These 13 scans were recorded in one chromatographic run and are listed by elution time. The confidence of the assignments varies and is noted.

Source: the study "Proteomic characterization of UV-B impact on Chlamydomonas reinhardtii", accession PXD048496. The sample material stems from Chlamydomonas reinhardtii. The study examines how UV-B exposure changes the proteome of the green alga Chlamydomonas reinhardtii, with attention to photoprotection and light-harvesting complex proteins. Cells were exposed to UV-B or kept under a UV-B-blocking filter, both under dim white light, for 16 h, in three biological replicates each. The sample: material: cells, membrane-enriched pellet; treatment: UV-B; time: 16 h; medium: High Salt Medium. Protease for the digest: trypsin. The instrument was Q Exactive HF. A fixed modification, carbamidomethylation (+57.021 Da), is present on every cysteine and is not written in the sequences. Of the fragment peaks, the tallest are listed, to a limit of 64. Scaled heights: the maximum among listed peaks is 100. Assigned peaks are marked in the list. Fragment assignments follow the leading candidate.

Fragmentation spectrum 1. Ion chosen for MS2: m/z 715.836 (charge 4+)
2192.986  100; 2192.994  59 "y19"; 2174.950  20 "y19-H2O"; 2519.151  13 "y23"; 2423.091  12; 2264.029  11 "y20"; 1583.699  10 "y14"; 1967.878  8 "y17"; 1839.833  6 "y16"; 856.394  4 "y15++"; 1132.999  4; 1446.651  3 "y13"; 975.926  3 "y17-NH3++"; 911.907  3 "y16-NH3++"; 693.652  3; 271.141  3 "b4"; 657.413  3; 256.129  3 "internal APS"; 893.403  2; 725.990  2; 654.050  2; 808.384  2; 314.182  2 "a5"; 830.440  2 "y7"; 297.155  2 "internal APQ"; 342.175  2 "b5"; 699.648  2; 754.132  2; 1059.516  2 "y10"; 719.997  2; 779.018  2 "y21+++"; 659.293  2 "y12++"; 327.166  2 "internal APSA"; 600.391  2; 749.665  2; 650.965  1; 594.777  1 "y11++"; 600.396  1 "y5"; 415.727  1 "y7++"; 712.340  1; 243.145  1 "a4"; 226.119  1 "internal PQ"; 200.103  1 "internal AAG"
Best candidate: AAAGAPSAAPQQQQHEEEGGDDDRAVVR (prob. 99%)
Theoretical neutral mass: 2859.3132 Da | Bonds covered: 15 of 27 | Species: Chlamydomonas reinhardtii | Measured neutral mass: 2859.315 Da | Residues whose order the peaks leave open: A1-G4, P6-S7, P10-Q11, G19-D21, R24-R28

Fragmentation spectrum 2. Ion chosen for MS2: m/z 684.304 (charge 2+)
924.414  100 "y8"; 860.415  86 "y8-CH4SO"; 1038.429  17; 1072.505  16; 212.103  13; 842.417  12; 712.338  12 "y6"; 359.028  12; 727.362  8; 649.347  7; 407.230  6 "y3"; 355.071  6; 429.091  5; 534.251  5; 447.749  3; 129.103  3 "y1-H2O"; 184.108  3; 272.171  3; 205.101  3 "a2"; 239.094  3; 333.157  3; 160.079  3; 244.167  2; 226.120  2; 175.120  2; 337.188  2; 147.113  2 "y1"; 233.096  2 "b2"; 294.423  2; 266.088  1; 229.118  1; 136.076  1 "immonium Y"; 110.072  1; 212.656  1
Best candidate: MTPNPDGTM(+15.99)PYK (prob. 90%)
Theoretical neutral mass: 1366.5897 Da | Bonds covered: 5 of 11 | Species: Chlamydomonas reinhardtii | Measured neutral mass: 1366.593 Da | Residues whose order the peaks leave open: M1-T2, P3-N4, P5-D6, G7-M9, P10-Y11

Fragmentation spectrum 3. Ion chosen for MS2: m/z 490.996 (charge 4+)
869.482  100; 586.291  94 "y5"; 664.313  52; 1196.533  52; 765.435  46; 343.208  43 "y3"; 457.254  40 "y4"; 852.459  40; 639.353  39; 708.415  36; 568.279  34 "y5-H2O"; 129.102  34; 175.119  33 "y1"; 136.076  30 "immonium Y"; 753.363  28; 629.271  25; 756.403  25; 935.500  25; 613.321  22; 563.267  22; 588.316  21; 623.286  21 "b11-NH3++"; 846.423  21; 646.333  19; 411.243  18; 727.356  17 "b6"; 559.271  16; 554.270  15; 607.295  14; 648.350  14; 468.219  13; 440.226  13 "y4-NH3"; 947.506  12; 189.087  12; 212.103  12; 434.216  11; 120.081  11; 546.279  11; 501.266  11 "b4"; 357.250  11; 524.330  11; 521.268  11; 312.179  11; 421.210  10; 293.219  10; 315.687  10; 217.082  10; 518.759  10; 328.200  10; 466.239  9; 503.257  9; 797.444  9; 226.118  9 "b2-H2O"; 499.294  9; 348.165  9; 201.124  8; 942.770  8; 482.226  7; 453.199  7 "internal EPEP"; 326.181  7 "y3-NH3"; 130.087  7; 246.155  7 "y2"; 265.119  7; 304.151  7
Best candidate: DKKEPEPSSYTLENPAR (prob. 90%)
Theoretical neutral mass: 1959.9538 Da | Bonds covered: 7 of 16 | Species: Chlamydomonas reinhardtii | Measured neutral mass: 1959.955 Da | Residues whose order the peaks leave open: D1-E4, P5-E6, P7-L12

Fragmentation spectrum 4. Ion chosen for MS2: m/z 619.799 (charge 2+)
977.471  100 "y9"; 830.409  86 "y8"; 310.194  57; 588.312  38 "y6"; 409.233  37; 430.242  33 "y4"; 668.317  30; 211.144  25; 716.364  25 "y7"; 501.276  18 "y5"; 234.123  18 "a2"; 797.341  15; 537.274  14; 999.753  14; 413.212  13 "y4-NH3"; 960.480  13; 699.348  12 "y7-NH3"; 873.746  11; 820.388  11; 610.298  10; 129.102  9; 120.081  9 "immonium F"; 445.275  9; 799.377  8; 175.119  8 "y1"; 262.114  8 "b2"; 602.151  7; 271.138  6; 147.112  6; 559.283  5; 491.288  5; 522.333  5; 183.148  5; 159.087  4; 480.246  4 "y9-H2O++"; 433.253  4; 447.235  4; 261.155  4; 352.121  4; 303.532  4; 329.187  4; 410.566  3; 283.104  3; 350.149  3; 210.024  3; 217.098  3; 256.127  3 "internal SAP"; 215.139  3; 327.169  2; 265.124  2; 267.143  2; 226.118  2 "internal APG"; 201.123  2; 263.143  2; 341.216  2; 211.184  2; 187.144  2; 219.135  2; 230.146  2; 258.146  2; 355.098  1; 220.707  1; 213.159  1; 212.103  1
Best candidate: NFFNQSAPGTR (prob. 99%)
Theoretical neutral mass: 1237.5840 Da | Bonds covered: 7 of 10 | Species: Chlamydomonas reinhardtii | Measured neutral mass: 1237.583 Da | Residues whose order the peaks leave open: N1-F2, P8-T10

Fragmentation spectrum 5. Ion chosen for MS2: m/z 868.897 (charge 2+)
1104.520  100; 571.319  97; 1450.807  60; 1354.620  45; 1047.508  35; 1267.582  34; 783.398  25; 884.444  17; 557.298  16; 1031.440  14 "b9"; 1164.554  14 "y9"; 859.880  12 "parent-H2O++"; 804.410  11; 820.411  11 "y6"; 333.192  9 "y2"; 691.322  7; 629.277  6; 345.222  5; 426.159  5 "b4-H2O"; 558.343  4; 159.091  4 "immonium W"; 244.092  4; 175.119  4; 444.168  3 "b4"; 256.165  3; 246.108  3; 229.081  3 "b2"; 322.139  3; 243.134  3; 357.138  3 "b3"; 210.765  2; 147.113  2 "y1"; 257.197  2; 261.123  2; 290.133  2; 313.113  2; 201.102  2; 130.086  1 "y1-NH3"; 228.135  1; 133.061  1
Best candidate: (+42.01)-ADQSETDKNIEMWK (prob. 90%)
Theoretical neutral mass: 1735.7723 Da | Bonds covered: 8 of 13 | Species: Chlamydomonas reinhardtii | Measured neutral mass: 1735.779 Da | Residues whose order the peaks leave open: A1-D2, T6-K8, I10-M12

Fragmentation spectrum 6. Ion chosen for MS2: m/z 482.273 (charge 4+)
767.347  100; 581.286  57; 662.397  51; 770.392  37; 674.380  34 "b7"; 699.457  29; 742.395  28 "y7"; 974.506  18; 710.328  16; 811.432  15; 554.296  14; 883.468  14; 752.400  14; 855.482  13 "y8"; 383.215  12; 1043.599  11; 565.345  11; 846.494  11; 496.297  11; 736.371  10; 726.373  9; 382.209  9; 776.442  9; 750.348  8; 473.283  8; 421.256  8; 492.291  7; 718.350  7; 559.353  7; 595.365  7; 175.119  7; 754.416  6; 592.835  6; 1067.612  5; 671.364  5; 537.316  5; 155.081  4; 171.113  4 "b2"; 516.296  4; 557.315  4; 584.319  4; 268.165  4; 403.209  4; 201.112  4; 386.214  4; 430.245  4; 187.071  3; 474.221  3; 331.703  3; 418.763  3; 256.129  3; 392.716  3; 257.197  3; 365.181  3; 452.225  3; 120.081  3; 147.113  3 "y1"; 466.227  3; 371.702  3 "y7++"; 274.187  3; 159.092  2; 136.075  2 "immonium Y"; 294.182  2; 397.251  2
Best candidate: AVGYVLATPAQLGPNDVLK (prob. 90%)
Theoretical neutral mass: 1925.0622 Da | Bonds covered: 5 of 18 | Species: Chlamydomonas reinhardtii | Measured neutral mass: 1925.063 Da | Residues whose order the peaks leave open: A1-V2, G3-A7, T8-Q11, G13-L18

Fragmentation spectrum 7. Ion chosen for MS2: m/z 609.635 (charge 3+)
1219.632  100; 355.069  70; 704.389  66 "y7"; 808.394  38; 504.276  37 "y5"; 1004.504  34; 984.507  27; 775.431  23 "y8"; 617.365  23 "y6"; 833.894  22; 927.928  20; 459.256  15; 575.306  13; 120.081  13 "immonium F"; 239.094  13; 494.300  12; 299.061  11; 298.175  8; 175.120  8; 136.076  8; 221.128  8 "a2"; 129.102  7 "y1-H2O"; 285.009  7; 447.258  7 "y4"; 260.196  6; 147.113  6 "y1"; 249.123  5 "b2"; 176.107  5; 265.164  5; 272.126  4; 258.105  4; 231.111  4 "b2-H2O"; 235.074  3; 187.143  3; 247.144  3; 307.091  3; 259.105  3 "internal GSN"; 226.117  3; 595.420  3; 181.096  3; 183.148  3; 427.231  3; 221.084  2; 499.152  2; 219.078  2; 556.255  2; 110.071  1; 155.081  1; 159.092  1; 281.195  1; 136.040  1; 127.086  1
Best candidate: FTFGSAADGPTASLGSNVK (prob. 90%)
Theoretical neutral mass: 1825.8846 Da | Bonds covered: 7 of 18 | Species: Chlamydomonas reinhardtii | Measured neutral mass: 1825.883 Da | Residues whose order the peaks leave open: F1-T2, F3-T11, S16-V18

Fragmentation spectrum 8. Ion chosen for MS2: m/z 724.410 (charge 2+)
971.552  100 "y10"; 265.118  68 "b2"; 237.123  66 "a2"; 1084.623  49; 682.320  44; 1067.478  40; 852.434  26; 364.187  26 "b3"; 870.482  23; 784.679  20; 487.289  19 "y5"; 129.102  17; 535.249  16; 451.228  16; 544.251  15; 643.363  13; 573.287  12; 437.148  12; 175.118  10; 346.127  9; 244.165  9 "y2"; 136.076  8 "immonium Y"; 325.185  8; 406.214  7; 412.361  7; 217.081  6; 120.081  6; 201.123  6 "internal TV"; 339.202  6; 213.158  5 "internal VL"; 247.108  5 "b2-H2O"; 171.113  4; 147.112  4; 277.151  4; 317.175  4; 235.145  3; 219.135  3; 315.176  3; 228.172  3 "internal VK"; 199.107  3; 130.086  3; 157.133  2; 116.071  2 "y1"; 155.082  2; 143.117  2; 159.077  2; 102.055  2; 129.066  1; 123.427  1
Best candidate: TYVLANTVVGSVKP (prob. 90%)
Theoretical neutral mass: 1446.8082 Da | Bonds covered: 6 of 13 | Species: Chlamydomonas reinhardtii | Measured neutral mass: 1446.805 Da | Residues whose order the peaks leave open: T1-Y2, A5-V9, G10-V12

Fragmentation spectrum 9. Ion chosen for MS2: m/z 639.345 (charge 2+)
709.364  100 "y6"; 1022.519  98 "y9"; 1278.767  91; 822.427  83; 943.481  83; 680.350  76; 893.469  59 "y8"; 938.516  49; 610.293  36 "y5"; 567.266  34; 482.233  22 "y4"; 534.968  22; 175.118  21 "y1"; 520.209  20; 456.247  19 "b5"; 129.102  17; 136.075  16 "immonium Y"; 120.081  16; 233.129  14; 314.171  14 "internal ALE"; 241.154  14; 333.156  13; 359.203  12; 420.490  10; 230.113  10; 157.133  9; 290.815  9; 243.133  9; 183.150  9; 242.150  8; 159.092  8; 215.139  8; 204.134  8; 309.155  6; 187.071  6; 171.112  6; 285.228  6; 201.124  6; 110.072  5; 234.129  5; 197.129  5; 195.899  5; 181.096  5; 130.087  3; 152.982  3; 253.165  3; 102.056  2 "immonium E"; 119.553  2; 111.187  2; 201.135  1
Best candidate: AALEALVQSYGR (prob. 99%)
Theoretical neutral mass: 1276.6776 Da | Bonds covered: 7 of 11 | Species: Chlamydomonas reinhardtii | Measured neutral mass: 1276.675 Da | Residues whose order the peaks leave open: A1-L3, S9-G11

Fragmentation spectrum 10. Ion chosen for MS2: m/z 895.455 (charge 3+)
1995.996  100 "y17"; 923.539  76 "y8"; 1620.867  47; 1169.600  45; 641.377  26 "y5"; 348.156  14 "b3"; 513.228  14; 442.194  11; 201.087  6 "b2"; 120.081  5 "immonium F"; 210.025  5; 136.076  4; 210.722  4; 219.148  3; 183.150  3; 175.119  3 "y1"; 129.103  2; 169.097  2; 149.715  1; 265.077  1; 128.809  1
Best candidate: AEFVEICTDHGLEFIGPKPQQIR (prob. 90%)
Theoretical neutral mass: 2683.3428 Da | Bonds covered: 6 of 22 | Species: Chlamydomonas reinhardtii | Measured neutral mass: 2683.343 Da | Residues whose order the peaks leave open: A1-E2, V4-I6, C7-I15, G16-K18, P19-I22

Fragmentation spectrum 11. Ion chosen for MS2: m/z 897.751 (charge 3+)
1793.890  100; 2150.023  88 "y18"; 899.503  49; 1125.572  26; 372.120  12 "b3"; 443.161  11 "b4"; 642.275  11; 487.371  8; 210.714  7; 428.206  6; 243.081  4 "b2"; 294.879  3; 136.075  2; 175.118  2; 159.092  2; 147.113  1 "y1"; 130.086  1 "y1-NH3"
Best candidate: (-17.03)-QMEAVGQPFDREDMLDDVRETVK (prob. 60%)
Measured neutral mass: 2690.231 Da

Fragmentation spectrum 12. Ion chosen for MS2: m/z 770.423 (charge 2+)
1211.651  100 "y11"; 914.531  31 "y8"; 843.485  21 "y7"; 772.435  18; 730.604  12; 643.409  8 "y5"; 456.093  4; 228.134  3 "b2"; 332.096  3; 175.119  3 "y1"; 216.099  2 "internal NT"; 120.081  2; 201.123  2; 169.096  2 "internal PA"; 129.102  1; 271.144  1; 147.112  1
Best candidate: LNTPAEAAELLELR (prob. 90%)
Theoretical neutral mass: 1538.8304 Da | Bonds covered: 6 of 13 | Species: Chlamydomonas reinhardtii | Measured neutral mass: 1538.831 Da | Residues whose order the peaks leave open: L1-N2, P4-E6, A8-E9, L10-L13

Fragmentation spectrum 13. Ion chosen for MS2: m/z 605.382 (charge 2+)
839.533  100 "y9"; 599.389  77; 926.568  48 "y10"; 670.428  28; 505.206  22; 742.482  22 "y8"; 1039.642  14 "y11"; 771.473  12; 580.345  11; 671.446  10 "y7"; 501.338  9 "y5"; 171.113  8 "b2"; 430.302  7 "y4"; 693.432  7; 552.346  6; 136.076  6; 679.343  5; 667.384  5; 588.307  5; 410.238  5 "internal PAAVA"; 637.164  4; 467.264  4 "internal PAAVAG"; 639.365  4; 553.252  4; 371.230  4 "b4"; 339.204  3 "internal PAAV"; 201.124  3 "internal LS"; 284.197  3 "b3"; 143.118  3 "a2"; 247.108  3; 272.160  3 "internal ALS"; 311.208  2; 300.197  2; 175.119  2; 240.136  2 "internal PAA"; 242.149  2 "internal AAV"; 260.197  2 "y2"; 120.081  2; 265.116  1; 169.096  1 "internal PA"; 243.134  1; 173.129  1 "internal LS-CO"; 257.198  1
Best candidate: VALSPAAVAGLLK (prob. 99%)
Theoretical neutral mass: 1208.7493 Da | Bonds covered: 8 of 12 | Species: Chlamydomonas reinhardtii | Measured neutral mass: 1208.749 Da | Residues whose order the peaks leave open: V1-A2, A7-V8, G10-L11, L12-K13